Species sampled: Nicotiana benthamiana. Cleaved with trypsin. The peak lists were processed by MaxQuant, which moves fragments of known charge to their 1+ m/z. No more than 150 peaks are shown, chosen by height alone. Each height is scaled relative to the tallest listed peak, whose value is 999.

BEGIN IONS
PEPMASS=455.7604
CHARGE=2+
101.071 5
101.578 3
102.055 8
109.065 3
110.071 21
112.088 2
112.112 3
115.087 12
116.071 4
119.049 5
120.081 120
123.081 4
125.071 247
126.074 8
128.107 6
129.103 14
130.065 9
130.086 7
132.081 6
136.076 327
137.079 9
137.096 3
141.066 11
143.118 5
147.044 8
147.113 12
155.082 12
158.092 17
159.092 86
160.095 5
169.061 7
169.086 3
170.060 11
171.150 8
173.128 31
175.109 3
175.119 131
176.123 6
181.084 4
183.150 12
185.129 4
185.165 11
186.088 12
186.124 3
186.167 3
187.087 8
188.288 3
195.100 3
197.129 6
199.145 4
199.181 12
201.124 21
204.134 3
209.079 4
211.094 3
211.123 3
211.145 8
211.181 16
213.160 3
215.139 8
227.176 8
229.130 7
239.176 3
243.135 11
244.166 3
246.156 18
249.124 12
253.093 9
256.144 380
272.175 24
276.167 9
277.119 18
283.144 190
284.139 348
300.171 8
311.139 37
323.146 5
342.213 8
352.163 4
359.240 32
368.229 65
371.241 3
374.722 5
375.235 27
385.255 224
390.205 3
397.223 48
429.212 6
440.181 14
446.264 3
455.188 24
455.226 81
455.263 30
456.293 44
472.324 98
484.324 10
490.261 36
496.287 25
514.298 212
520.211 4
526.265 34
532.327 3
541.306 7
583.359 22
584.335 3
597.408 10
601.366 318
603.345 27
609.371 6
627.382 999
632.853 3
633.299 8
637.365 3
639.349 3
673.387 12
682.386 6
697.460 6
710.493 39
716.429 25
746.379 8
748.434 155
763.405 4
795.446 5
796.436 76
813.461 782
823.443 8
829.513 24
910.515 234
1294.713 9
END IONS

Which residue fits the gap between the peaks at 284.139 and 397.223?
The separation is 113.084, consistent with leucine or isoleucine (L/I) at residue mass 113.084.

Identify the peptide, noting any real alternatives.
PWLEPLR
Chance of being right: 0.99
Alternative assignments: n/a

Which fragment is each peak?
imm E at 102.055, imm R-NH3 at 112.088, y1-NH3 at 158.092, imm W at 159.092, imm W+i at 160.095, y1 at 175.119, y1+i at 176.123, int PL-CO at 183.150, int PL at 211.145, int LE-CO at 215.139, int LE at 243.135, a2 at 256.144, int WL-CO at 272.175, b2 at 284.139, int WL at 300.171, y3-NH3 at 368.229, y3 at 385.255, b3 at 397.223, int WLE at 429.212, y4-H2O at 496.287, y4 at 514.298, b4 at 526.265, y5-H2O at 609.371, y5 at 627.382, y6-H2O at 795.446, y6-NH3 at 796.436, y6 at 813.461, prec at 910.515

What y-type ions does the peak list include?
y1, y3, y4, y5 and y6.

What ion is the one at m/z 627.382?
It is y5 at m/z 627.382: the last 5 residues (LEPLR), charge 1+.

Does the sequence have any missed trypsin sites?
Zero missed sites.